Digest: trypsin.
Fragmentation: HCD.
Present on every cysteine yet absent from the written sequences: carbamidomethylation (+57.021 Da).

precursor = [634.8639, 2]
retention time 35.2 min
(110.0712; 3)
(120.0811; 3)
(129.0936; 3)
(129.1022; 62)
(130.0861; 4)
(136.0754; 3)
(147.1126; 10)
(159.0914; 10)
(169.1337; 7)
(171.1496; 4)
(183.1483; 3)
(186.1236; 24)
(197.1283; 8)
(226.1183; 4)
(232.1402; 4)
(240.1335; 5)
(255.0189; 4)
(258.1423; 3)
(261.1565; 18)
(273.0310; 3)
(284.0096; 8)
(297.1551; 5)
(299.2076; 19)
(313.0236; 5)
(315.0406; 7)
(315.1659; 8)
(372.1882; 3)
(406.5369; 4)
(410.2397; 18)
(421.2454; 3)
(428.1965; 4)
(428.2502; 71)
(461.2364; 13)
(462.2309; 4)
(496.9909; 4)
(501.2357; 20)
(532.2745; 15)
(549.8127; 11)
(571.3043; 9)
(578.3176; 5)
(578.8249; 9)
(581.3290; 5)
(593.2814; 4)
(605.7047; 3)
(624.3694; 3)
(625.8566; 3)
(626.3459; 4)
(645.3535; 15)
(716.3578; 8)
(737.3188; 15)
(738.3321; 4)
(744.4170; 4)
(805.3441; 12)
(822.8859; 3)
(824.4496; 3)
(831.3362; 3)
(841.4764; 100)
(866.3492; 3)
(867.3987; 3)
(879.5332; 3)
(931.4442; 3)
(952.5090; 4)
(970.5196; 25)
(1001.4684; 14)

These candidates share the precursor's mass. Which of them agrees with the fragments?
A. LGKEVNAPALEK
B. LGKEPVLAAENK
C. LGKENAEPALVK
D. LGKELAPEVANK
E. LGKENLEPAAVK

B: LGKEPVLAAENK. b and y ions that find a matching peak: 8 for A, 15 for B, 8 for C, 9 for D and 9 for E.

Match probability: 99%
Marked peaks:
129.1022	y1-H2O
130.0861	y1-NH3
147.1126	y1
169.1337	int PV-CO
186.1236	int GK
197.1283	int PV
240.1335	int KE-H2O
258.1423	int KE
261.1565	y2
297.1551	int GKE-H2O
299.2076	b3
315.1659	int GKE
372.1882	y3-H2O
410.2397	b4-H2O
421.2454	y8²⁺
428.2502	b4
461.2364	y4
532.2745	y5
549.8127	y10²⁺
578.3176	y11²⁺
581.3290	int PVLAAE
624.3694	b6
625.8566	parent-H2O²⁺
626.3459	parent-NH3²⁺
645.3535	y6
744.4170	y7
824.4496	y8-NH3
841.4764	y8
879.5332	b9
952.5090	y9-H2O
970.5196	y9